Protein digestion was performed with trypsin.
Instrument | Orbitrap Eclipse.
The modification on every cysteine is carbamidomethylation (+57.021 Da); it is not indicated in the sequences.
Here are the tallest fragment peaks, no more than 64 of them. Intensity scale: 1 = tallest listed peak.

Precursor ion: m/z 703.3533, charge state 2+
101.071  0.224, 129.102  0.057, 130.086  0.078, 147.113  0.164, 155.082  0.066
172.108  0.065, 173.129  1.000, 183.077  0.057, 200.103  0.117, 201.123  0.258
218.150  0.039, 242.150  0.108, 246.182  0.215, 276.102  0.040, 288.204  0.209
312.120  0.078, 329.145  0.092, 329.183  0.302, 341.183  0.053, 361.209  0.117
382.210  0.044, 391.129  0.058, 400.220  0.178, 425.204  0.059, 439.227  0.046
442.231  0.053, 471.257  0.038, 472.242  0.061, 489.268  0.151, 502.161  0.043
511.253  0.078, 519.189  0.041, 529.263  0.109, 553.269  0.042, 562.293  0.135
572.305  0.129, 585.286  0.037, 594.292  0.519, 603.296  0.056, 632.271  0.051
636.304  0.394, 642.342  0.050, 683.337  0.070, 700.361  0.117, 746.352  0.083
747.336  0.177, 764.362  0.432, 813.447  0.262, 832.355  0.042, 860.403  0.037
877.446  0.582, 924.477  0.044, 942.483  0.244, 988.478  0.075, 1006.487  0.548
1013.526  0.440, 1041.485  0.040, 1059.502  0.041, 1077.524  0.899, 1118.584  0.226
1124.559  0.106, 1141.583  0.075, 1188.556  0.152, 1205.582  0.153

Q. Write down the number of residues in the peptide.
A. Number of residues: 12.

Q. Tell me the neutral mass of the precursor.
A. Neutral mass: 1404.692 Da; formula: (m/z − 1.00728) × 2.

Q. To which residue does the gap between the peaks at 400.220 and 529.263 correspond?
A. A difference of 129.043 is observed; it matches glutamate (E), residue mass 129.043.

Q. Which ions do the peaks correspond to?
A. 101.071 -> imm Q, 129.102 -> y1-H2O, 130.086 -> y1-NH3, 147.113 -> y1, 172.108 -> int(QA-CO), 173.129 -> a2, 200.103 -> int(QA), 201.123 -> b2, 242.150 -> int(LQ), 246.182 -> y2, 276.102 -> int(QM[+15.9949]), 329.145 -> int(QAE), 329.183 -> b3, 361.209 -> y3, 382.210 -> b4-H2O, 391.129 -> int(M[+15.9949]QD), 400.220 -> b4, 439.227 -> y7++, 442.231 -> int(LQAE), 471.257 -> y4-H2O, 472.242 -> y4-NH3, 489.268 -> y4, 511.253 -> b5-H2O, 519.189 -> int(QM[+15.9949]QD), 529.263 -> b5, 572.305 -> y5-CH4SO, 594.292 -> y10-H2O++, 603.296 -> y10++, 636.304 -> y5, 642.342 -> b6, 700.361 -> y6-CH4SO, 746.352 -> y6-H2O, 747.336 -> y6-NH3, 764.362 -> y6, 813.447 -> y7-CH4SO, 877.446 -> y7, 988.478 -> y8-H2O, 1006.487 -> y8, 1013.526 -> y9-CH4SO, 1077.524 -> y9, 1141.583 -> y10-CH4SO, 1188.556 -> y10-NH3, 1205.582 -> y10

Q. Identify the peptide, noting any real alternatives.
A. {"SLQAELQM[+15.9949]QDVK": "almost certain"}

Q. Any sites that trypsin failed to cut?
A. Missed sites: 0.

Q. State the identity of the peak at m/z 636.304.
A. The peak at m/z 636.304 belongs to y5, i.e. the last 5 residues (MQDVK), charge 1+.

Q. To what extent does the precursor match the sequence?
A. Expected m/z 703.3532; deviation +0.1 ppm.

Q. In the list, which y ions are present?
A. y1, y2, y3, y4, y5, y6, y7, y8, y9 and y10.